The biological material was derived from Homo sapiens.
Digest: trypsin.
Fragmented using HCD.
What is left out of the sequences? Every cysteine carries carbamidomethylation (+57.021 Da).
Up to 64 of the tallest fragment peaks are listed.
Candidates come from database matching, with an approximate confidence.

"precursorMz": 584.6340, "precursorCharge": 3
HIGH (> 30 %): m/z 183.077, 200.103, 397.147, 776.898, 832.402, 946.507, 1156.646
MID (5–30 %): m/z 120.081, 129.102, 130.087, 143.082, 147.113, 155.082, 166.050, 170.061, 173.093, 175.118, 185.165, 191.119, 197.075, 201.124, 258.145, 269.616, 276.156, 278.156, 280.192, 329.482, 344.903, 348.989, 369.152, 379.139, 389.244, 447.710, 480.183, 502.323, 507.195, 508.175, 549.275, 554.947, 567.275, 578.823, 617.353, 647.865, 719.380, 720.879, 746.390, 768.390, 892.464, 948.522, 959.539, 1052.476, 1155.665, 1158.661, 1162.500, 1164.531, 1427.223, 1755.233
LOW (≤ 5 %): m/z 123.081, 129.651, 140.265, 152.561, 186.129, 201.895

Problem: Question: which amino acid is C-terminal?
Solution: The residue is lysine (K).

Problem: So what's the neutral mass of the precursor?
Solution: Applying (m/z − 1.00728) × 3 yields 1750.880 Da.

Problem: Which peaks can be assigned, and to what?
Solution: y(1) 147.11; y(2) 276.16; y(3) 389.24; y(4) 502.32; y(5) 617.35; y(6) 746.39; y(8) 946.51; y(10) 1156.65; y(10)^2 578.82; y(13)^2 719.38; y(14)^2 776.90; b(2) 200.10; y(1)-H2O 129.10; y(1)-NH3 130.09; y(2)-H2O 258.15; y(14)-NH3^2 768.39; y(15)-NH3^2 832.40; b(2)-NH3 183.08; int(LS) 201.12; int(DGSH) 397.15

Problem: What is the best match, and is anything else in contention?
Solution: AQDGSHPLSLQ(deam)DLIEK 99%

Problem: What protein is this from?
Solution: Protein transport protein Sec31A (SEC31A, O94979), residues 708 to 723.

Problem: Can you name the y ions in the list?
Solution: y1, y2, y3, y4, y5, y6, y8, y10, y13 and y14.

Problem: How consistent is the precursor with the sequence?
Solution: The m/z calculates to 584.6319, so the error is +3.7 ppm.